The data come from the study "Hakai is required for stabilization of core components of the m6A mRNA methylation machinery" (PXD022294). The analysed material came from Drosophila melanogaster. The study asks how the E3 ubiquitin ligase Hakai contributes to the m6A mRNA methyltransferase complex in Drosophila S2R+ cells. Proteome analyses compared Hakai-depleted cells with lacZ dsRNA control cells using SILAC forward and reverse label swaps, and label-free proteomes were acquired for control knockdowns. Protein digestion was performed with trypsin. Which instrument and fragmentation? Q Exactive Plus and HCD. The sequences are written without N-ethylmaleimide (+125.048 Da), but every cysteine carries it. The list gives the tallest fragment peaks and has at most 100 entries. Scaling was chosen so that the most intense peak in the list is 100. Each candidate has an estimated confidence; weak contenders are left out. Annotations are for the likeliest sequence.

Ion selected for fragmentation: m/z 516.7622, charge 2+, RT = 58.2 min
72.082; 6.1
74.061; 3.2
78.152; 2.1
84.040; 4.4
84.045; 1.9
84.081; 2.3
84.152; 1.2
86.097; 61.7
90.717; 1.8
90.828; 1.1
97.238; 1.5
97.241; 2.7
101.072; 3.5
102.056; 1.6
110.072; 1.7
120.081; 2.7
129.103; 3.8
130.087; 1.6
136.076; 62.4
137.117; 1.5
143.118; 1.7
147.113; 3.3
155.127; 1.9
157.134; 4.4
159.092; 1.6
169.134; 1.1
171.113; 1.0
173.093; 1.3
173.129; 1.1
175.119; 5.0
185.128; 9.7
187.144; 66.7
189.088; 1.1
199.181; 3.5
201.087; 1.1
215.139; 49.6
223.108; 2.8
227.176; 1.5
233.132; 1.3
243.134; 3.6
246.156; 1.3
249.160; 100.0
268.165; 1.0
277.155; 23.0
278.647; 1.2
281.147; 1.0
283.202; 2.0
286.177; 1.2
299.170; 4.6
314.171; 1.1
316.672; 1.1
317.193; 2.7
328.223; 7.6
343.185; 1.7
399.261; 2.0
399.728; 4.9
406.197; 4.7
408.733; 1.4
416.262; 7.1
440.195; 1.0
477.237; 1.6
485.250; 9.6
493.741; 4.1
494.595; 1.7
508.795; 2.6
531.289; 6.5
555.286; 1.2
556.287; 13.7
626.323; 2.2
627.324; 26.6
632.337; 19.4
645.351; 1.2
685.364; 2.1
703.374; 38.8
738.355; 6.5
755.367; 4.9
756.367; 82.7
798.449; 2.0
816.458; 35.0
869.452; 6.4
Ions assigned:
  249.16 a2
  756.37 y6
  136.08 immonium Y
  86.10 immonium L/I
  215.14 internal IE-CO
  627.32 y5
  277.16 b2
  556.29 y4
  185.13 y1
  485.25 y3
  738.36 y6-H2O
  869.45 y7
  406.20 b3
  299.17 y2
  243.13 internal IE
  84.05 immonium E-H2O
  477.24 b4
  102.06 immonium E
  159.09 immonium W
  173.09 internal EA-CO
  278.65 y4 2+
  314.17 internal IEA
  201.09 internal EA
Candidates, best first:
  YIEAAWNR[+10.0083] - high
Modified residues: a heavy SILAC label on R8
Chemical formula: C41[13C]6H67N9[15N]4O13
Calculated monoisotopic mass: 1031.5064 Da
Error: +3.3 ppm
Share of listed intensity explained: 62%
Backbone bonds with an ion: 7 of 7
Observed mass: 1031.510 Da